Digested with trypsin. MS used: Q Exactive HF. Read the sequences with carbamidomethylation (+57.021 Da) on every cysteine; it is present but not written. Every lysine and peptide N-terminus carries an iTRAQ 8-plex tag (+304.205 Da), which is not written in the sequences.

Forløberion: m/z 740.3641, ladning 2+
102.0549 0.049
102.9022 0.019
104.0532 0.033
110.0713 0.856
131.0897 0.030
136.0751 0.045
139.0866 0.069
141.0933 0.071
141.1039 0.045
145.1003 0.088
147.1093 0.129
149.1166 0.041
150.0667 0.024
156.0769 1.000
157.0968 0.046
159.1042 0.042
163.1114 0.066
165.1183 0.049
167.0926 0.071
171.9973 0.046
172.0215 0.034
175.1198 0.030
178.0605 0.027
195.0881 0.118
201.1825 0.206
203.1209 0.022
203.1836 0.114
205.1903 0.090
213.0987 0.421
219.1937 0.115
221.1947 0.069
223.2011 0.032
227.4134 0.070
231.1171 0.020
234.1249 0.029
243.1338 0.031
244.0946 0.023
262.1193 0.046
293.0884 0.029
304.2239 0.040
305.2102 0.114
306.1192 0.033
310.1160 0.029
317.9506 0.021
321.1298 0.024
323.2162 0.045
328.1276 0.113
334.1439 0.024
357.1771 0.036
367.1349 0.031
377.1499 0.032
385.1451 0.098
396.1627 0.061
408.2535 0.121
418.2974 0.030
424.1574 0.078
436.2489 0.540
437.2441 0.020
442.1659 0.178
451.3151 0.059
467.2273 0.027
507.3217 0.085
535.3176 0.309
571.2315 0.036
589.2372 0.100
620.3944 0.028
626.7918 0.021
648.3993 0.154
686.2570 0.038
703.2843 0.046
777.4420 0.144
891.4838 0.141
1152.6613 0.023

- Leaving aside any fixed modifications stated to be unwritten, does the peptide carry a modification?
  No, none to report.

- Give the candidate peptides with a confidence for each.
    MVLENFGGDGH, 99%

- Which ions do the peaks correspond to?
  imm. E at 102.05 | imm. M at 104.05 | imm. H at 110.07 | y1 at 156.08 | y2-18 at 195.09 | y2 at 213.10 | int(NF-28) at 234.12 | int(LE) at 243.13 | int(NF) at 262.12 | intact tag at 305.21 | y3-18 at 310.12 | y3 at 328.13 | int(LEN) at 357.18 | y4-18 at 367.13 | y4 at 385.15 | a1 at 408.25 | y5-18 at 424.16 | b1 at 436.25 | y5 at 442.17 | a2 at 507.32 | b2 at 535.32 | y6-18 at 571.23 | y6 at 589.24 | b3 at 648.40 | y7-17 at 686.26 | y7 at 703.28 | b4 at 777.44 | b5 at 891.48

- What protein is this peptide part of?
  Fibrinogen alpha chain (A0A8C2RG60), residues 294 to 304 (shared; other genes: 2).